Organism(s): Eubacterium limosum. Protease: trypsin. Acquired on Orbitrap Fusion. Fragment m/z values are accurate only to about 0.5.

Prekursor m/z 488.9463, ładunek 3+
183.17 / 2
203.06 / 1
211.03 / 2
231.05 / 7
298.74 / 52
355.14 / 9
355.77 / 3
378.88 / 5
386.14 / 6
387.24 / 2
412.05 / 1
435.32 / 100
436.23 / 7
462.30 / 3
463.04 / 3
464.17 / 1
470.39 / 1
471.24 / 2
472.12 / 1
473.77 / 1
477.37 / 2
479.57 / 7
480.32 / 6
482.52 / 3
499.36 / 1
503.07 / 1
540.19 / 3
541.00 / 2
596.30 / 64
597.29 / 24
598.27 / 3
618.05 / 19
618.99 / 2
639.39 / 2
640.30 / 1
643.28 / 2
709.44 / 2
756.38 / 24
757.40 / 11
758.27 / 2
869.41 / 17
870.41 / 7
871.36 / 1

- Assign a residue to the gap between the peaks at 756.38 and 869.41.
  The gap equals 113.03 and corresponds to leucine or isoleucine (L/I), which has a residue mass of 113.08.

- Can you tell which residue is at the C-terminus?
  That is arginine (R).

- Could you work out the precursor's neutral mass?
  1463.817 Da = 3 × (m/z − 1.00728).

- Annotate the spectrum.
  386.14 y3 +PNR, 596.30 y5 +PI, 298.74 y5 2+, 709.44 y6 +I, 355.14 y6 2+, 618.05 y11 2+, 231.05 b2 +TE, 643.28 b6, 756.38 b7 +I, 378.88 b7 2+, 869.41 b8 +I, 435.32 b8 2+, 540.19 b10 2+ +PI, 387.24 y3 iso1, 597.29 y5 iso1, 757.40 b7 iso1, 870.41 b8 iso1

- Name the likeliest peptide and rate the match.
  TEPFPAIIPIPNR (99%)

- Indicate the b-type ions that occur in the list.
  b2, b6, b7, b8 and b10.

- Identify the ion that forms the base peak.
  The signal at m/z 435.32 is annotated b8 2+: the first 8 residues (TEPFPAII), charge 2+.